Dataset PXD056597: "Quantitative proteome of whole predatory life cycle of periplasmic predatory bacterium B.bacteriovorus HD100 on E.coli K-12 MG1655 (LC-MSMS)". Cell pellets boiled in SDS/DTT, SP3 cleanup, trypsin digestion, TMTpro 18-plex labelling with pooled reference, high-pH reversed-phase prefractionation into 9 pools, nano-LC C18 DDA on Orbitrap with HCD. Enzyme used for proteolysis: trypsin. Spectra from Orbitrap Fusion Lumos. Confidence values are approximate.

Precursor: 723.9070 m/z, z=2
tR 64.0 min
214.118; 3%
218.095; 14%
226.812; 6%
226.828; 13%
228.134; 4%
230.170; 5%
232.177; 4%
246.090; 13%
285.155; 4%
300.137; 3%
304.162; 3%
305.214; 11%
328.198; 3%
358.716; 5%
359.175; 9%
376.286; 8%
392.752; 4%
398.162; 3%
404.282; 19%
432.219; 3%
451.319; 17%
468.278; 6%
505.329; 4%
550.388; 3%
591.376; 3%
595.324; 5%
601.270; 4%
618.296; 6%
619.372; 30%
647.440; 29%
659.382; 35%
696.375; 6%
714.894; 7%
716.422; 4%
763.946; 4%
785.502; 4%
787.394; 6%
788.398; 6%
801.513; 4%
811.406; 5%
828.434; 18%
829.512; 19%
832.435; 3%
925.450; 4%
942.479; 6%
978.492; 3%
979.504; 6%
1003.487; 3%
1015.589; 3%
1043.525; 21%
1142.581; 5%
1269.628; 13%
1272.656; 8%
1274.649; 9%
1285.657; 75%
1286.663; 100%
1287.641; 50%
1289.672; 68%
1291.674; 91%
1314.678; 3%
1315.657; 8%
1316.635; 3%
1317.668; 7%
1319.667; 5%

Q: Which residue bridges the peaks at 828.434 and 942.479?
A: A residue mass of 114.043, that of asparagine (N), matches the observed gap of 114.045.

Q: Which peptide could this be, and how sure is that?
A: [+304.2071]-VTNPLWQER (secure)

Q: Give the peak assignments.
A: y2 304.162; intact tag 305.214; a1 376.286; b1 404.282; y3 432.219; b2 505.329; a3 591.376; y4-17 601.270; y4 618.296; b3 619.372; parent-18^2 714.894; b4 716.422; a5 801.513; y6-17 811.406; y6 828.434; b5 829.512; y7-17 925.450; y7 942.479; b6 1015.589; y8 1043.525

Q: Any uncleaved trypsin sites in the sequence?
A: No missed sites.

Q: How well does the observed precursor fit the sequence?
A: Calculation gives m/z 723.9049, hence an error of +3.0 ppm.

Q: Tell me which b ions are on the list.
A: b1, b2, b3, b4, b5 and b6.

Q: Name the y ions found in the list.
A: y2, y3, y4, y6, y7 and y8.